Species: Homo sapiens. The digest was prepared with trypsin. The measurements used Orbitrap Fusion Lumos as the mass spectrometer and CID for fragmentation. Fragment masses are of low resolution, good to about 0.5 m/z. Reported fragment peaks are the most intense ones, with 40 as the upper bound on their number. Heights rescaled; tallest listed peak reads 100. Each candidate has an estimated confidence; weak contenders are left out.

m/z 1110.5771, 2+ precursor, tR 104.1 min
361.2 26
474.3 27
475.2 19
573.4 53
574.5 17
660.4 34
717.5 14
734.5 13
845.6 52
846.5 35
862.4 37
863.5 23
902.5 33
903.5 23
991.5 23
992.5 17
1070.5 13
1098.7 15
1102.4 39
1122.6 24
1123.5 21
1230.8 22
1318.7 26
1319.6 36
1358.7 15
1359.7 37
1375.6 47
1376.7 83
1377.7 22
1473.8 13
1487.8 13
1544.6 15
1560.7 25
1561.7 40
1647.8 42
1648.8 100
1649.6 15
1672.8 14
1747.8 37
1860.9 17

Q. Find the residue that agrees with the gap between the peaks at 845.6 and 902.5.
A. The observed gap, 56.9, agrees with the residue mass of glycine (G), 57.0.

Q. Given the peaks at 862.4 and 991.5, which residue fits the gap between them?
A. Difference 129.1, in line with glutamate (E) (residue mass 129.0).

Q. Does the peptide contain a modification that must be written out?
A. The answer is yes: a TMT 6/10/11-plex tag on the N-terminus.

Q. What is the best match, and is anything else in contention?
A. [TMT6plex]-MLVSGQGPVMENAQGLGFR
Probability: 99%

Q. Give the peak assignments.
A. 573.4 is b3, 845.6 is b6, 1375.6 is y13, 1647.8 is y16, 862.4 is y8, 846.5 is b6 iso1, 660.4 is b4, 902.5 is b7, 474.3 is b2, 361.2 is b1, 1318.7 is y12, 1560.7 is y15, 1122.6 is y10, 863.5 is y8 iso1, 991.5 is y9, 903.5 is b7 iso1, 1123.5 is y10 iso1, 574.5 is b3 iso1, 992.5 is y9 iso1, 1098.7 is b9, 1358.7 is b11, 717.5 is b5